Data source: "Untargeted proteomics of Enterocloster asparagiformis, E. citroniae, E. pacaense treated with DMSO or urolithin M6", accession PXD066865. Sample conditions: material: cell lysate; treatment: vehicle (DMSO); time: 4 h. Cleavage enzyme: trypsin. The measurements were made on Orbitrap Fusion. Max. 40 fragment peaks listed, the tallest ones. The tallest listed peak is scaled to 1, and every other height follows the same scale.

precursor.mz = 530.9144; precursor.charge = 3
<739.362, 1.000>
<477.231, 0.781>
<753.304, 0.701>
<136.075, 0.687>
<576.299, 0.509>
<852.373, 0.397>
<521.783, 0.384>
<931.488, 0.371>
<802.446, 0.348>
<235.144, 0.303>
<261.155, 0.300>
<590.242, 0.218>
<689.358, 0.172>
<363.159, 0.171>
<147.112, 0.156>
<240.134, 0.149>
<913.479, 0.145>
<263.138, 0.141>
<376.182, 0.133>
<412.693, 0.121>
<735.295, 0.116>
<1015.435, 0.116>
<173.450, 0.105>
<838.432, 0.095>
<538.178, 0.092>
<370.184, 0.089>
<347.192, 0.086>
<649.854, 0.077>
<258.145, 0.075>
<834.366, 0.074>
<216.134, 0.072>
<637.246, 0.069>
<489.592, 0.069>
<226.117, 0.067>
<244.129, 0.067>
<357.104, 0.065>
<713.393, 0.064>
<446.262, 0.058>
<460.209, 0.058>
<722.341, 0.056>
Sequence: SKDGSDYVYVTDNK
Confidence: 0.99
Runners-up: nothing close
Modified residues: none; Monoisotopic mass: 1589.7209 Da; Precursor error: +0.3 ppm; Explained intensity: 69%; Backbone bonds with an ion: 9 of 13; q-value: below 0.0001; Protein: Glucan-binding YG repeat protein (ABID13_002364, A0ABV2FXG7); Position in protein: 560-573; Taxon: Enterocloster citroniae; Observed mass: 1589.721 Da
Ion assignments:
immonium Y: 136.08
y1: 147.11
b2: 216.13
YV-CO internal: 235.14
y2-NH3: 244.13
y2: 261.16
YV internal: 263.14
y6++: 370.18
y3: 376.18
y4-NH3: 460.21
y4: 477.23
y5: 576.30
b6: 590.24
y6-NH3: 722.34
b7-H2O: 735.30
y6: 739.36
b7: 753.30
b8-H2O: 834.37
y7: 838.43
b8: 852.37
b9: 1015.44